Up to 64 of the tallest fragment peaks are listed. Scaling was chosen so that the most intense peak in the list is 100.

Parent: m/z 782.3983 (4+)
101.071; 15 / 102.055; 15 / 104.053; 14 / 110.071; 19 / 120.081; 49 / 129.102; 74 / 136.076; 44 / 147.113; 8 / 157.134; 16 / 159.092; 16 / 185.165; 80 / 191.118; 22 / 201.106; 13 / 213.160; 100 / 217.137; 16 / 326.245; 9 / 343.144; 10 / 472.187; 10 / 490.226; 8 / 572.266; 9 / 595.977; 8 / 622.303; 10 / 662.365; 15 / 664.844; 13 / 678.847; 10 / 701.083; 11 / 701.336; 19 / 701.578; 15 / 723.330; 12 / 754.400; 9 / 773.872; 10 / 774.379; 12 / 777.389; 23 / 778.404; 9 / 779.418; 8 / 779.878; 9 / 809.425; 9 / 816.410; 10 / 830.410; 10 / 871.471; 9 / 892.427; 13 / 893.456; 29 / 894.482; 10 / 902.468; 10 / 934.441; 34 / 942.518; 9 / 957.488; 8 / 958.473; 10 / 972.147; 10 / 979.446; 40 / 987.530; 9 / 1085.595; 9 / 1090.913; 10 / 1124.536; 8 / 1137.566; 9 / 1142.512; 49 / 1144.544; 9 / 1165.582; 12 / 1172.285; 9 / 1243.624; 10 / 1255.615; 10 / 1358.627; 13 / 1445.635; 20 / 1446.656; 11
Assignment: LVIPMNEGPFGKWVISCIYSDDGGKSWK (0.90)
Chemical formula: C144H216N34O40S2; Monoisotopic mass: 3125.5354 Da; Share of listed intensity explained: 66%; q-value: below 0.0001; Source protein: exo-alpha-sialidase (Amuc_0625, B2UPI5); Protein's organism: Akkermansia muciniphila; Observed mass: 3125.564 Da
Peak annotations: 102.055 Imm-E, 104.053 Imm-M, 120.081 Imm-F, 129.102 y1-H2O, 136.076 Imm-Y, 147.113 y1, 159.092 Imm-W, 185.165 a2, 213.160 b2, 326.245 b3, 343.144 int. PMN, 472.187 int. PMNE, 490.226 y9++, 662.365 y6, 701.083 y25++++, 701.336 y25++++ 13C, 723.330 y13++, 777.389 y7, 779.418 b7-H2O, 779.878 y14++, 892.427 y8, 934.441 y25+++, 972.147 y26+++, 979.446 y9, 1137.566 b11-H2O, 1142.512 y10, 1165.582 y21++, 1255.615 y11, 1358.627 y12, 1445.635 y13

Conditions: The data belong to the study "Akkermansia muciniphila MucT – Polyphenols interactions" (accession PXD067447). Species: Akkermansia muciniphila ATCC BAA-835. Sample conditions: strain: MucT (ATCC BAA-835); material: cells; medium: basal medium; treatment: vehicle control; time: 21 h. Proteins were cut into peptides with trypsin. Fragmentation was carried out by HCD, with Orbitrap Exploris 480 as the instrument.